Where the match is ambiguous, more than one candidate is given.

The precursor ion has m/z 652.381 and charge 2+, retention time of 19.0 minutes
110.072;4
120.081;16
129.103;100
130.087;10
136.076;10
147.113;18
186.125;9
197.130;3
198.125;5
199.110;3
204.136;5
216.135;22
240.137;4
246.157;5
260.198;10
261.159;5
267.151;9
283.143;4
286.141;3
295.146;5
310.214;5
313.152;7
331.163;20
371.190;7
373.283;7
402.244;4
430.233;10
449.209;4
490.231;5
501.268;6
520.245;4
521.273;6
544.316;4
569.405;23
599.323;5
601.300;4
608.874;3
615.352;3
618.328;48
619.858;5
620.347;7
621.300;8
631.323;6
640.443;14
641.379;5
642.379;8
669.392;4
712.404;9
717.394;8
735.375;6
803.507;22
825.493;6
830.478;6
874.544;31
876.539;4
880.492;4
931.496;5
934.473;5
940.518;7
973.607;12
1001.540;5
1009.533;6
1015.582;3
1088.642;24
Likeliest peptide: SKDVAYAPVILK (prob. 90%)
Modified residues: none
Elemental formula: C61H102N14O17
Calculated monoisotopic mass: 1302.7547 Da
Matched intensity: 59%
Protein's organism: Acididesulfobacillus acetoxydans
Observed mass: 1302.747 Da
Peak labels:
110.072;4 unassigned
120.081;16 unassigned
129.103;100 y1-H2O
130.087;10 y1-NH3
136.076;10 imm(Y)
147.113;18 y1
186.125;9 unassigned
197.130;3 PV internal
198.125;5 b2-H2O
199.110;3 b2-NH3
204.136;5 unassigned
216.135;22 b2
240.137;4 unassigned
246.157;5 unassigned
260.198;10 y2
261.159;5 unassigned
267.151;9 unassigned
283.143;4 unassigned
286.141;3 DVA internal
295.146;5 unassigned
310.214;5 PVI internal
313.152;7 b3-H2O
331.163;20 b3
371.190;7 unassigned
373.283;7 y3
402.244;4 unassigned
430.233;10 b4
449.209;4 DVAY internal
490.231;5 unassigned
501.268;6 b5
520.245;4 unassigned
521.273;6 unassigned
544.316;4 unassigned
569.405;23 y5
599.323;5 unassigned
601.300;4 unassigned
608.874;3 y11++
615.352;3 unassigned
618.328;48 unassigned
619.858;5 unassigned
620.347;7 unassigned
621.300;8 unassigned
631.323;6 unassigned
640.443;14 y6
641.379;5 unassigned
642.379;8 unassigned
669.392;4 unassigned
712.404;9 unassigned
717.394;8 unassigned
735.375;6 b7
803.507;22 y7
825.493;6 unassigned
830.478;6 unassigned
874.544;31 y8
876.539;4 unassigned
880.492;4 unassigned
931.496;5 b9
934.473;5 unassigned
940.518;7 unassigned
973.607;12 y9
1001.540;5 unassigned
1009.533;6 unassigned
1015.582;3 unassigned
1088.642;24 y10
Likely also present: KVQQDIIDGKIVPPYNK/3 at m/z 652.37, with 261.159 is y2, 521.273 is y4, 618.328 is y5, 712.404 is b6, 717.394 is y6, 830.478 is y7, 940.518 is b8

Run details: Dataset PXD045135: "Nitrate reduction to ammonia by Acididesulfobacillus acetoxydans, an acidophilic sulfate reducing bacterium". In terms of species, the sample is from Acididesulfobacillus acetoxydans. Peptides were produced with trypsin as the protease. Note that the data were acquired on Orbitrap Exploris 480 with HCD fragmentation.